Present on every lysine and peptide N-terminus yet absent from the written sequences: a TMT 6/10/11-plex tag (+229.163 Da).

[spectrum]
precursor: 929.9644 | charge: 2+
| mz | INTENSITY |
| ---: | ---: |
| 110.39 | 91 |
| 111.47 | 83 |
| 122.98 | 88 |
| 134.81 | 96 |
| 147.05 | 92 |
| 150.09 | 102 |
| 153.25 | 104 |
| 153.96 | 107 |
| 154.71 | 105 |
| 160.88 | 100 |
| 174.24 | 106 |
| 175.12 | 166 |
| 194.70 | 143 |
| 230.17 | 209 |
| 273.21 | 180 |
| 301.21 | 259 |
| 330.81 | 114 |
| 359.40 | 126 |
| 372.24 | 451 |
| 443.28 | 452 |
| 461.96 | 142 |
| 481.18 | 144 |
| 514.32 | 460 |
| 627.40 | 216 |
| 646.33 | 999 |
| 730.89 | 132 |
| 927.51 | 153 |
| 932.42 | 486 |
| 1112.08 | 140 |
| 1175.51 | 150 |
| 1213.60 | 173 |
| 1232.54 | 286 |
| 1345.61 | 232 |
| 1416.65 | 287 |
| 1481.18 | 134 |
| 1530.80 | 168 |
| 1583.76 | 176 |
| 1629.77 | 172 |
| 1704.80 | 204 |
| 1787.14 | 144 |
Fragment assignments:
175.12 → y1
646.33 → y8
932.42 → y12
1175.51 → y15
1232.54 → y16
1345.61 → y17
1416.65 → y18
301.21 → b1
372.24 → b2
443.28 → b3
514.32 → b4
627.40 → b5
927.51 → b9
1213.60 → b13
273.21 → a1
230.17 → intact tag
Putative peptide: AAAALGGADGGGDGGAASGAR, 90%
Modified residues: only the fixed ones
Formula: C71[13C]4H124N25[15N]O29
Matched intensity: 63%
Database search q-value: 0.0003
Neutral mass: 1857.914 Da

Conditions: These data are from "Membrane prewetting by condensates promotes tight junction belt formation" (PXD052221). This sample is of Canis lupus familiaris origin. Sample details: strain: MDCK-II. Digestion: trypsin. The peptides were measured on Orbitrap Fusion Lumos.